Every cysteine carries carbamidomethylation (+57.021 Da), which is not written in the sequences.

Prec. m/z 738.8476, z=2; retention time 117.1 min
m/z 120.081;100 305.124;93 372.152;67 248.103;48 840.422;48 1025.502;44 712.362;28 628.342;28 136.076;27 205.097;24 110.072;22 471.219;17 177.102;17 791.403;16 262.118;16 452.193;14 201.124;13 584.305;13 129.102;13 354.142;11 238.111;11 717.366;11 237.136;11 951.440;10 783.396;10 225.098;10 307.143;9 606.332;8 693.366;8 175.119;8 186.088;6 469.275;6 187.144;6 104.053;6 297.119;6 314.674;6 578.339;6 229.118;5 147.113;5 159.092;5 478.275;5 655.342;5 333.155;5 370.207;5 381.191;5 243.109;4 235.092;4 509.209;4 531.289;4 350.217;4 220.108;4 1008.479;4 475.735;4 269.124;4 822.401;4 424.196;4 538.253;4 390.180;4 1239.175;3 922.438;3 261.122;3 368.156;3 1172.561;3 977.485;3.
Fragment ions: 235.092 = y2 +SE, 372.152 = y3 +H, 471.219 = y4 +V, 584.305 = y5 +L, 655.342 = y6 +A, 712.362 = y7 +G, 783.396 = y8 +A, 840.422 = y9 +G, 1025.502 = y11 +GQ, 1172.561 = y12 +F, 248.103 = b2 +[Carbamyl]-GF, 305.124 = b3 +G, 452.193 = b4 +F, 509.209 = b5 +G, 354.142 = y3-18, 822.401 = y9-18, 475.735 = y10-18^2, 1008.479 = y11-17, 220.108 = a2, 424.196 = a4, 177.102 = internal-FG-28, 186.088 = internal-GQ, 205.097 = internal-FG, 225.098 = internal-HS, 237.136 = internal-VH, 243.109 = internal-GQG, 262.118 = internal-GFG, 333.155 = internal-FGQ, 350.217 = internal-LVH, 390.180 = internal-GFGQ, 110.072 = H immonium, 120.081 = F immonium
ID: [Carbamyl]-GFGFGQGAGALVHSE - 90%
PTMs: carbamylation on the N-terminus | From protein: Cysteine and glycine-rich protein 1 (Csrp1, P47875) | Position in protein: 179-193 | Protein's organism: Rattus norvegicus | Precursor neutral mass: 1475.681 Da | Stretches of unproven order: G1-F2, S14-E15

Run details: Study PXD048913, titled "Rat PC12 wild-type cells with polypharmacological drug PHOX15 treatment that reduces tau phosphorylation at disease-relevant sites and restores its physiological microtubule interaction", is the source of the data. The sample was taken from Rattus norvegicus. Protein cleavage by trypsin. Instrument for these spectra: Q Exactive.